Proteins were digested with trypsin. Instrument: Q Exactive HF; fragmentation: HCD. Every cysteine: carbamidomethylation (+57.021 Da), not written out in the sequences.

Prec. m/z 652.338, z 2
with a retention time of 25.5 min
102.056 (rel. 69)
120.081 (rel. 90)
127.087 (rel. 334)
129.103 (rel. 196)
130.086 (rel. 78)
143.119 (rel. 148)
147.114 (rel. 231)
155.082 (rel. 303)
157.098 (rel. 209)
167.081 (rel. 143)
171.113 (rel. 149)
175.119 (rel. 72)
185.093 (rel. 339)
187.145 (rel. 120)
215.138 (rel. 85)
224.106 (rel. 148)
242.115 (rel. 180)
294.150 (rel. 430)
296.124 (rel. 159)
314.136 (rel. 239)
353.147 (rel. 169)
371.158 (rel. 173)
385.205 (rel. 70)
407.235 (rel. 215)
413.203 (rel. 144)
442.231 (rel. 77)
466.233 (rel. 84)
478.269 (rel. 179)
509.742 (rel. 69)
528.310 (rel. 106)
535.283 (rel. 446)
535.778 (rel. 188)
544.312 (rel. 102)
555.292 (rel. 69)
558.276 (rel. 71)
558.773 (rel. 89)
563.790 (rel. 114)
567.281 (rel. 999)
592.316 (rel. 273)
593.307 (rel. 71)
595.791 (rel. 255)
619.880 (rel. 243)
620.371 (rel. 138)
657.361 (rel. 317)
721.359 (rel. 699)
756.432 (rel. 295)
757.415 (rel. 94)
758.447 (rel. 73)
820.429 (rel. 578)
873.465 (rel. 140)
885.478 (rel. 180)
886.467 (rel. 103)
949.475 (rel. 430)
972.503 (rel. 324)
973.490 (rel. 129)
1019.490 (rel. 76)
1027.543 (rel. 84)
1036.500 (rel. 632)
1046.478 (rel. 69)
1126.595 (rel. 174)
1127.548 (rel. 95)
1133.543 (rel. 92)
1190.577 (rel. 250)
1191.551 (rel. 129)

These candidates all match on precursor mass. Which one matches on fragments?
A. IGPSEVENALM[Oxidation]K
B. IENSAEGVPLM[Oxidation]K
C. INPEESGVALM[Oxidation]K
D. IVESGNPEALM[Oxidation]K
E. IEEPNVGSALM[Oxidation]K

A; IGPSEVENALM[Oxidation]K.

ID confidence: 0.99
Interpreted peaks: imm(E) = 102.06, internal-GP-CO = 127.09, y1-H2O = 129.10, y1-NH3 = 130.09, a2 = 143.12, y1 = 147.11, internal-GP = 155.08, internal-PS-CO = 157.10, internal-PS-H2O = 167.08, b2 = 171.11, internal-PS = 185.09, internal-GPS-H2O = 224.11, internal-GPS = 242.12, y2 = 294.15, internal-PSE-H2O = 296.12, internal-PSE = 314.14, internal-GPSE = 371.16, y3 = 407.24, internal-PSEV = 413.20, b5-H2O = 466.23, y4 = 478.27, y9-H2O++ = 509.74, y10-CH4SO++ = 535.28, y10-H2O++ = 558.28, y10-NH3++ = 558.77, y11-CH4SO++ = 563.79, y10++ = 567.28, y5 = 592.32, y11++ = 595.79, y6-CH4SO = 657.36, y6 = 721.36, y7-CH4SO = 756.43, y7 = 820.43, y8-CH4SO = 885.48, y8 = 949.48, y9-CH4SO = 972.50, y9-NH3 = 1019.49, y9 = 1036.50, y10 = 1133.54, y11 = 1190.58